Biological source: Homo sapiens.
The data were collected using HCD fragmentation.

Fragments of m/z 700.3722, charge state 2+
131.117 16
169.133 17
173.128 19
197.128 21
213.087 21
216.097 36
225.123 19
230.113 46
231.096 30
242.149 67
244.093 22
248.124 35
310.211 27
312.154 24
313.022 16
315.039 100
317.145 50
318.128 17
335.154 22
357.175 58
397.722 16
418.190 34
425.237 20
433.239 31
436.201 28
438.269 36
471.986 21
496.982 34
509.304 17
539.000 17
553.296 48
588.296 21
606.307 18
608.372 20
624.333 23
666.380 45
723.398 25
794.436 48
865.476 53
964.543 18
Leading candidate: IQDPVLQAVTSQT
ID confidence: 0.99
Mods: none
Calculated monoisotopic mass: 1398.7355 Da
Error: -4.0 ppm
Cleavages seen: 9 of 12
Measured neutral mass: 1398.730 Da
Order not shown by the fragments: I1-Q2, P4-V5, Q12-T13
Assigned peaks: internal-PV-28 at 169.13, internal-PV at 197.13, internal-DP at 213.09, internal-SQ at 216.10, b2-17 at 225.12, y2-18 at 230.11, y2-17 at 231.10, b2 at 242.15, internal-QD at 244.09, y2 at 248.12, internal-PVL at 310.21, internal-DPV at 312.15, y3-18 at 317.15, y3-17 at 318.13, y3 at 335.15, b3 at 357.18, y4-18 at 418.19, internal-DPVL at 425.24, y4 at 436.20, internal-PVLQ at 438.27, internal-PVLQA at 509.30, b5 at 553.30, y6-18 at 588.30, y6 at 606.31, internal-PVLQAV at 608.37, b6 at 666.38, b7 at 794.44, b8 at 865.48, b9 at 964.54